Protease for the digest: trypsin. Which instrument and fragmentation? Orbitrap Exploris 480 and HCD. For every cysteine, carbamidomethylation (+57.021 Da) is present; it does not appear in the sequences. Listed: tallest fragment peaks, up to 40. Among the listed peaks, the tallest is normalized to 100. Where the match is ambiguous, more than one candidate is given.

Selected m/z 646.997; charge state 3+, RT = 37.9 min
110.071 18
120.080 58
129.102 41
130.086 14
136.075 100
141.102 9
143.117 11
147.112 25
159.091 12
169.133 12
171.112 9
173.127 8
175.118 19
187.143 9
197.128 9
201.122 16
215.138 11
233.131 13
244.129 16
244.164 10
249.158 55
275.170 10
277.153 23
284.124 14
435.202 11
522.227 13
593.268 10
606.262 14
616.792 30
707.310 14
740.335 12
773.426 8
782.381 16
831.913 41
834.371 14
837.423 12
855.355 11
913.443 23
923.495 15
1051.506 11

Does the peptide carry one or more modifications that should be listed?
No modification to report.

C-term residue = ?
Lysine, written K.

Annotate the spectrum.
147.112 y1 +K; 275.170 y3 +GA; 435.202 y4 +C; 522.227 y5 +S; 593.268 y6 +A; 740.335 y7 +F; 855.355 y8 +D; 782.381 y14^2+; 831.913 y15^2+ +V; 913.443 y16^2+ +Y; 277.153 b2 +IY; 129.102 y1-H2O; 130.086 y1-NH3; 201.122 y2-NH3; 249.158 a2; 169.133 int PV-CO; 197.128 int PV; 120.080 F immonium; 136.075 Y immonium

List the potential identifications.
IYVNLREPVDFASCGAK - 99%

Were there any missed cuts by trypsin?
1, located after R6.

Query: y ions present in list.
y1, y3, y4, y5, y6, y7, y8, y14, y15 and y16.

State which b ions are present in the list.
b2.

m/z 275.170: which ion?
The peak at m/z 275.170 belongs to y3, i.e. the last 3 residues (GAK), charge 1+.